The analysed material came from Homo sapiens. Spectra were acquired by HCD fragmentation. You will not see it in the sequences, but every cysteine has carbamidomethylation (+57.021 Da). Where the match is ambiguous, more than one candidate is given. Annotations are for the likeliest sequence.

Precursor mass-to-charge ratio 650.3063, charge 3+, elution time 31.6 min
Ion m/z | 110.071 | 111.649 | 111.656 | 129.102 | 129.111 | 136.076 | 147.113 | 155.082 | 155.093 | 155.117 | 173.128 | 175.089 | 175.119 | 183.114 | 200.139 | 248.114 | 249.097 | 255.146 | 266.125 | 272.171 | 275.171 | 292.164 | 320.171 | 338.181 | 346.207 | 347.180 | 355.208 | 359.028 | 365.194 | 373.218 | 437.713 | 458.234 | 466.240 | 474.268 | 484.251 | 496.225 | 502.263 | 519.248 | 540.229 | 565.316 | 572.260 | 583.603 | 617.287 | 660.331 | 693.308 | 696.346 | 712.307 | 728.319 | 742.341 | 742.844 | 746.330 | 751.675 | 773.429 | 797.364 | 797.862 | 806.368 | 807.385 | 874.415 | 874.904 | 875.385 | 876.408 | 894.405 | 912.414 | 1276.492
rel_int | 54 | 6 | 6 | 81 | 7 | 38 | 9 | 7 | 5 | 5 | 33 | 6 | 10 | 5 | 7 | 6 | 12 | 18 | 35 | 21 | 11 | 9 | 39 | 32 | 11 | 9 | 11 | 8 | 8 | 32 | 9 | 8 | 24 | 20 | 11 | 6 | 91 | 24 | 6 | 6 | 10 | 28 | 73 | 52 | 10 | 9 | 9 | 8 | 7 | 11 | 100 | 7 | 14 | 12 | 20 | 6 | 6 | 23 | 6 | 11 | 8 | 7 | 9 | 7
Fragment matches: y1 at 175.119; y2 at 272.171; y3 at 373.218; y4 at 502.263; y5 at 617.287; y6 at 746.330; y7 at 874.415; y7++ at 437.713; y8++ at 519.248; y12++ at 742.341; y13++ at 806.368; y14++ at 874.904; y14+++ at 583.603; b3 at 338.181; b4 at 466.240; b6 at 696.346; b8 at 912.414; y2-NH3 at 255.146; y3-H2O at 355.208; y4-H2O at 484.251; y6-H2O at 728.319; y13-H2O++ at 797.364; y13-NH3++ at 797.862; b2-H2O at 183.114; b3-H2O at 320.171; b8-H2O at 894.405; a2 at 173.128; int. HQ at 266.125; int. YK at 292.164; int. HQV at 365.194; imm. H at 110.071; imm. Y at 136.076; y12++ iso1 at 742.844
Interpretation: SIHQVMSEYKEN[Deamidated]ETPR, 0.99
Modified residues: deamidation on N12
Molecular formula: C82H129N23O30S
Theoretical neutral mass: 1947.8996 Da
Mass error: -1.3 ppm
Source protein: Putative ankyrin repeat domain-containing protein 26-like protein (ANKRD26P1, Q6NSI1)
Species: Homo sapiens
Observed mass: 1947.897 Da
Order taken from the database: S1-I2, V5-M6, S7-E8